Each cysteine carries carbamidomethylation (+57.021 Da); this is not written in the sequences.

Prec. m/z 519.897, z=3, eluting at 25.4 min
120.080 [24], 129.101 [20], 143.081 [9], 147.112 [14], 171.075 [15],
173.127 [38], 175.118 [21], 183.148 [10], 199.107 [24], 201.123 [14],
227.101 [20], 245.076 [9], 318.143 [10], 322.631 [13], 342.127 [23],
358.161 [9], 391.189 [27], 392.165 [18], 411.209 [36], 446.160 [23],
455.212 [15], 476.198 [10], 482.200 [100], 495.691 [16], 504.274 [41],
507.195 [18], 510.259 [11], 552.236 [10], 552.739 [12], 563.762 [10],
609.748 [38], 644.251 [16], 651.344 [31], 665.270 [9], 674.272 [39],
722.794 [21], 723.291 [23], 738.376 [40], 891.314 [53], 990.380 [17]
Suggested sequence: LPEDLVSCHDCGR (high)
Molecular formula: C62H100N20O23S2 | Calculated monoisotopic mass: 1556.6712 Da | Matched intensity: 56% | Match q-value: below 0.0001 | Protein: Zinc finger protein dpff-1 (dpff-1, Q09477)
Labelled peaks:
120.080 [24] ?, 129.101 [20] ?, 143.081 [9] ?, 147.112 [14] ?, 171.075 [15] ?,
173.127 [38] ?, 175.118 [21] y1+, 183.148 [10] a2+, 199.107 [24] ?, 201.123 [14] ?,
227.101 [20] ?, 245.076 [9] ?, 318.143 [10] ?, 322.631 [13] y5++, 342.127 [23] internal PED,
358.161 [9] internal EDL, 391.189 [27] ?, 392.165 [18] y3+, 411.209 [36] ?, 446.160 [23] y7++,
455.212 [15] b4+, 476.198 [10] ?, 482.200 [100] y12+++, 495.691 [16] y8++, 504.274 [41] ?,
507.195 [18] y4+, 510.259 [11] ?, 552.236 [10] y9++, 552.739 [12] y9++ M+1, 563.762 [10] ?,
609.748 [38] y10++, 644.251 [16] y5+, 651.344 [31] ?, 665.270 [9] y11-H2O++, 674.272 [39] y11++,
722.794 [21] y12++, 723.291 [23] y12++ M+1, 738.376 [40] ?, 891.314 [53] y7+, 990.380 [17] y8+

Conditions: Organism(s): Caenorhabditis elegans. Sample conditions: material: embryos; treatment: heat stress (26 °C); extract: GFP-Trap immunoprecipitation. The digest was prepared with trypsin. Instrument: Orbitrap Exploris 480; fragmentation: HCD.